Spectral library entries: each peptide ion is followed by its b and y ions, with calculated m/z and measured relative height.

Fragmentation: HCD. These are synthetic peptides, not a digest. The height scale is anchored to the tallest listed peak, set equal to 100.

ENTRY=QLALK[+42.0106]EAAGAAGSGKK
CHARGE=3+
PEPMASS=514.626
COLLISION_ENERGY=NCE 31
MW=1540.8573
mz;Intensity;Annotation
147.113;10;y1
238.645;1;y5^2
242.150;11;b2
274.164;10;y6^2
298.692;7;b5^2
309.682;7;y7^2
313.187;5;b3
332.229;4;y3
338.193;20;y8^2
363.213;10;b6^2
373.711;18;y9^2
398.732;10;b7^2
409.230;11;y10^2
419.261;6;y4
426.271;8;b4
434.250;11;b8^2
462.761;2;b9^2
473.751;11;y11^2
476.283;39;y5
547.320;46;y6
558.804;59;y12^2
596.377;5;b5
615.346;30;y13^2
618.357;21;y7
650.865;46;y14^2
675.378;100;y8
698.383;2;b15^2
707.407;33;y15^2
725.419;17;b6
746.416;53;y9
796.456;8;b7
817.453;28;y10
924.515;5;b9
946.495;20;y11
1116.601;4;y12

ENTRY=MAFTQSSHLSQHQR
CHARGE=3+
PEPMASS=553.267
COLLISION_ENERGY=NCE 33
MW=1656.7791
mz;Intensity;Annotation
175.119;11;y1
203.085;41;b2
303.178;8;y2
328.167;1;y5^2
350.153;9;b3
384.709;3;y6^2
440.236;15;y3
451.201;2;b4
453.239;11;y7^2
496.755;7;y8^2
540.271;25;y9^2
568.295;7;y4
604.300;24;y10^2
609.782;1;b11^2
654.824;77;y11^2
655.327;87;y5
728.358;100;y12^2
763.877;71;y13^2
768.411;20;y6
905.470;12;y7
992.502;9;y8
1079.534;14;y9
1207.593;2;y10

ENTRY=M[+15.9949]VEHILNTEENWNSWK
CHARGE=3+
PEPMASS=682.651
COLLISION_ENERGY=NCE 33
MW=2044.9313
mz;Intensity;Annotation
147.113;43;y1
247.111;17;b2
257.110;2;b4^2
313.652;8;b5^2
333.192;44;y2
360.677;3;y5^2
370.194;7;b6^2
376.154;16;b3
417.698;4;y6^2
420.224;63;y3
427.215;38;b7^2
477.739;29;b8^2
513.213;80;b4
534.267;90;y4
542.261;3;b9^2
626.297;92;b5
720.346;65;y5
739.381;86;b6
756.843;3;b12^2
834.389;81;y6
853.424;71;b7
900.421;2;y14^2
954.471;19;b8
963.432;100;y7
1083.514;11;b9
1092.474;26;y8
1193.522;12;y9
1212.557;5;b10
1307.565;6;y10
1326.599;5;b11
1420.649;2;y11

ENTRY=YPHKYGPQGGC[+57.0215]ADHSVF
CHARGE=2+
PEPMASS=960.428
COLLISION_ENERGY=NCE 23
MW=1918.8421
mz;Intensity;Annotation
398.182;3;b3
489.246;9;y4
526.277;2;b4
689.341;2;b5
746.362;3;b6
761.841;2;y14^2
784.839;4;b14^2
828.355;7;b15^2
830.370;100;y15^2
877.889;22;b16^2
878.897;4;y16^2
949.383;2;y9
971.473;2;b8
1174.495;2;y11
1231.516;3;y12
1394.579;4;y13
1431.611;4;b13
1522.674;3;y14

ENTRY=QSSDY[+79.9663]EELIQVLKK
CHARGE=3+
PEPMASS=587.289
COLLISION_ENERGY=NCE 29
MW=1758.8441
mz;Intensity;Annotation
147.113;37;y1
216.098;5;b2
275.208;18;y2
308.213;15;y5^2
364.755;29;y6^2
388.292;22;y3
421.297;23;y7^2
485.818;6;y8^2
487.360;41;y4
550.340;15;y9^2
615.419;100;y5
671.855;51;y10^2
728.503;72;y6
729.368;72;y11^2
772.884;63;y12^2
807.377;11;b13^2
816.400;35;y13^2
841.587;29;y7
919.272;19;b7
970.630;14;y8
1032.356;5;b8
1099.672;5;y9

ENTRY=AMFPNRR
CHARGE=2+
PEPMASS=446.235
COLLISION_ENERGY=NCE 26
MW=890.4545
mz;Intensity;Annotation
175.119;83;y1
203.085;100;b2
271.662;59;y4^2
345.196;90;y5^2
350.153;14;b3
410.716;32;y6^2
542.316;80;y4
689.384;45;y5
717.350;39;b6

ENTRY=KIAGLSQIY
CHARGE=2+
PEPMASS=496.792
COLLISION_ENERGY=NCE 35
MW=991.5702
mz;Intensity;Annotation
182.081;100;y1
242.186;3;b2
285.684;3;b6^2
295.165;18;y2
313.223;4;b3
349.713;1;b7^2
370.245;5;b4
483.329;17;b5
570.361;6;b6
698.420;35;b7
811.504;11;b8

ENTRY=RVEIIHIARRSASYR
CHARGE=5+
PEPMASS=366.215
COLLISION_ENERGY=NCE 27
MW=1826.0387
mz;Intensity;Annotation
175.119;2;y1
256.177;14;b2
360.540;10;y9^3
385.219;36;b3
406.227;100;y10^3
443.921;73;y11^3
481.616;19;y12^3
483.765;1;y8^2
498.303;15;b4
524.630;3;y13^3
540.307;2;y9^2
611.388;1;b5